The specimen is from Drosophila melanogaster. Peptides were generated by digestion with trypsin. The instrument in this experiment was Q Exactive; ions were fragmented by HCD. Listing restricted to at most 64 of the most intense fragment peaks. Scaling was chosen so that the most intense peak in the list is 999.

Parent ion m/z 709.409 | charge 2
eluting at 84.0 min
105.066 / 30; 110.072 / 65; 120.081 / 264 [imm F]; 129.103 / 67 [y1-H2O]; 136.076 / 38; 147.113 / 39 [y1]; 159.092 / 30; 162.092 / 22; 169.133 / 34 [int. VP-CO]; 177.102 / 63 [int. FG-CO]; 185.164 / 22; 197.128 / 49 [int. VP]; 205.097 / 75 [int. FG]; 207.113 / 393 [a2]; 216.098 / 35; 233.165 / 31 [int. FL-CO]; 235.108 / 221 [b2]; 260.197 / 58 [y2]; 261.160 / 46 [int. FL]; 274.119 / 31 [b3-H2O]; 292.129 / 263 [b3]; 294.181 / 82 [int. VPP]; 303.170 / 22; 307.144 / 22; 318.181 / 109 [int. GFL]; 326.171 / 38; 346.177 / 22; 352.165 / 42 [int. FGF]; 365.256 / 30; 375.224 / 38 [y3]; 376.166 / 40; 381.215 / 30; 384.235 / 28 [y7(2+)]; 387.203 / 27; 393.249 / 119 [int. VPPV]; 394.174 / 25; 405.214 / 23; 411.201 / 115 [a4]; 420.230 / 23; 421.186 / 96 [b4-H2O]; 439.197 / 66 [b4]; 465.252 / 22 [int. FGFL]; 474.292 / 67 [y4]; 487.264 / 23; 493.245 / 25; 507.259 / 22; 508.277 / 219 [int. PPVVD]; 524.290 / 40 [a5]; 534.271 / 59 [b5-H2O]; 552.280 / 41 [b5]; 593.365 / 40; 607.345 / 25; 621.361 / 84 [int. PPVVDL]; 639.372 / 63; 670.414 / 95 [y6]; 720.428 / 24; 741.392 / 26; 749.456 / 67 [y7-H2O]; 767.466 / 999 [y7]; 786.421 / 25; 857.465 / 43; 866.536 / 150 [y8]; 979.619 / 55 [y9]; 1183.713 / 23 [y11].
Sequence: SFGFLVPPVVDLK [near certain, 99%]
Modifications: none
Cleavages seen: 10 of 12
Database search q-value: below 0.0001
Protein match: Probable ATP-dependent RNA helicase pitchoune (pit, Q9VD51)
Location: 620-632
Residues whose order the peaks leave open: S1-F2, P8-V9